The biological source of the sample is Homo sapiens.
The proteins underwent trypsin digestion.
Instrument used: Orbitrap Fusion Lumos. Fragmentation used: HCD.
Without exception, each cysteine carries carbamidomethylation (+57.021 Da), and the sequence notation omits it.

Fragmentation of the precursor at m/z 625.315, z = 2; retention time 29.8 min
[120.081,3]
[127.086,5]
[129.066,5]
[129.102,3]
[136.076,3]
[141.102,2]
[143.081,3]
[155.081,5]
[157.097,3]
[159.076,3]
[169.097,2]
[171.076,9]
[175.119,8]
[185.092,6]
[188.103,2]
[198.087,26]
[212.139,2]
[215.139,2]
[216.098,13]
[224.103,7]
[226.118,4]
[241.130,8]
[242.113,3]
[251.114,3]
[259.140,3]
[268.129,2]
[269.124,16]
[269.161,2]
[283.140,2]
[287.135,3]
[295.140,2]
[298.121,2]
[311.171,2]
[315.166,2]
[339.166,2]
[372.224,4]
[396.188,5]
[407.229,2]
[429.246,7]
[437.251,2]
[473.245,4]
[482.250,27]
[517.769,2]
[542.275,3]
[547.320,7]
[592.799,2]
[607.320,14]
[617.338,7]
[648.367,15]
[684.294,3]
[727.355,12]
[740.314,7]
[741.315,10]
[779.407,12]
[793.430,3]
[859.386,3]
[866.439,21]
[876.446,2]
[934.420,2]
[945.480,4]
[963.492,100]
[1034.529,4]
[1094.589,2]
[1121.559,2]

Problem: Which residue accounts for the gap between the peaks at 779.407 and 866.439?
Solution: The spacing comes out at 87.032. That corresponds to serine (S), residue mass 87.032.

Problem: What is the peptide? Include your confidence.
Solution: GASAPSMTSATLR [99%]

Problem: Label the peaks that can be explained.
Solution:
mz,ion
129.07,b2+
141.10,int AP-CO
157.10,int PS-CO
159.08,int AS
169.10,int AP
175.12,y1+
185.09,int PS
188.10,a3+
198.09,b3-H2O+
215.14,int TL
216.10,b3+
259.14,a4+
269.12,b4-H2O+
287.14,b4+
372.22,y3-NH3+
473.25,y9-H2O++
482.25,y9++
517.77,y10++
547.32,y5+
648.37,y6+
779.41,y7+
866.44,y8+
945.48,y9-H2O+
963.49,y9+
1034.53,y10+
1121.56,y11+